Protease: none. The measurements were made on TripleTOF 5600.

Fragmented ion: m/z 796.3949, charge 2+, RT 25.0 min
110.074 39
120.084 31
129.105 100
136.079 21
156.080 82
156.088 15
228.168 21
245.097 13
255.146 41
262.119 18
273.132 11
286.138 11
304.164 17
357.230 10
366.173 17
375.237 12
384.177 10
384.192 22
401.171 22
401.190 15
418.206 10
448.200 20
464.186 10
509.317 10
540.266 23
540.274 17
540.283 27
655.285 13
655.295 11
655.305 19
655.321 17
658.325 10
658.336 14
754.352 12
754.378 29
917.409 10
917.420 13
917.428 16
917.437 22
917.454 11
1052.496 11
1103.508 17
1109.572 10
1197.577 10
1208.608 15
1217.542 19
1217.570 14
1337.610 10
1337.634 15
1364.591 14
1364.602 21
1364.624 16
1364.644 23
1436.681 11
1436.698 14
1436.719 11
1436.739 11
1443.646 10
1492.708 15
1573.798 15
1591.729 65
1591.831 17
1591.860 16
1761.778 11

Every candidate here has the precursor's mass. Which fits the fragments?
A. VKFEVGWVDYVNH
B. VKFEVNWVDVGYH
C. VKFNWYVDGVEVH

VKFNWYVDGVEVH, candidate C. The b and y ions that match come to 6 for A, 6 for B and 15 for C.

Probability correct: 99%
Labelled peaks: 255.146 [y2+] | 384.192 [y3+] | 540.274 [y5+] | 655.305 [y6+] | 754.378 [y7+] | 917.437 [y8+] | 1103.508 [y9+] | 1217.570 [y10+] | 1364.624 [y11+] | 1492.708 [y12+] | 228.168 [b2+] | 375.237 [b3+] | 1208.608 [b10+] | 1337.634 [b11+] | 1436.719 [b12+] | 366.173 [y3-H2O+] | 357.230 [b3-H2O+] | 658.336 [b5-NH3+] | 286.138 [internal-GVE] | 448.200 [internal-FNW] | 110.074 [imm(H)]